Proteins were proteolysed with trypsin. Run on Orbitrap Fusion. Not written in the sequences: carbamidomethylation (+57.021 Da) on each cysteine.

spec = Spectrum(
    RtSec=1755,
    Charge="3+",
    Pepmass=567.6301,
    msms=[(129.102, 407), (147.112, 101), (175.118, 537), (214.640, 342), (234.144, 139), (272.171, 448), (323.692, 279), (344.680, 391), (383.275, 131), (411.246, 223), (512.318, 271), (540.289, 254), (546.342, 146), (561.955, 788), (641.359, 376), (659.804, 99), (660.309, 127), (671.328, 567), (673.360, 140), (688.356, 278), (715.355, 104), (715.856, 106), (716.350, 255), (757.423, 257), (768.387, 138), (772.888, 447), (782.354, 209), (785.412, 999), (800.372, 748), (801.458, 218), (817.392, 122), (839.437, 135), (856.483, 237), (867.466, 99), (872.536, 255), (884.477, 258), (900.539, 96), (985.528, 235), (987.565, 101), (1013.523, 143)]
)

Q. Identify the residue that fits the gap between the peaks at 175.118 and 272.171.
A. They sit 97.053 apart, and that matches proline (P) (residue mass 97.053).

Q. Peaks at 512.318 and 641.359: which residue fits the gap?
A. That is a gap of 129.041, so it matches glutamate (E) (residue mass 129.043).

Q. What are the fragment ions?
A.
* 175.12 = y1
* 272.17 = y2
* 214.64 = y3^2
* 688.36 = y5
* 344.68 = y5^2
* 817.39 = y6
* 659.80 = y11^2
* 716.35 = y12^2
* 772.89 = y13^2
* 383.28 = b3
* 512.32 = b4
* 641.36 = b5
* 785.41 = b7
* 884.48 = b8
* 1013.52 = b9
* 715.36 = b12^2
* 411.25 = y3-NH3
* 540.29 = y4-NH3
* 671.33 = y5-NH3
* 800.37 = y6-NH3
* 768.39 = b7-NH3
* 757.42 = a7
* 856.48 = a8
* 985.53 = a9
* 561.96 = precursor-NH3^3
* 660.31 = y11^2 13C
* 715.86 = b12^2 13C

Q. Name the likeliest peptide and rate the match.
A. RLLEESGVEMERPR - secure

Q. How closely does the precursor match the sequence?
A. The deviation from the calculated m/z of 567.6298 is +0.5 ppm.

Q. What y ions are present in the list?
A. y1, y2, y3, y5, y6, y11, y12 and y13.

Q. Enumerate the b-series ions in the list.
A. b3, b4, b5, b7, b8, b9 and b12.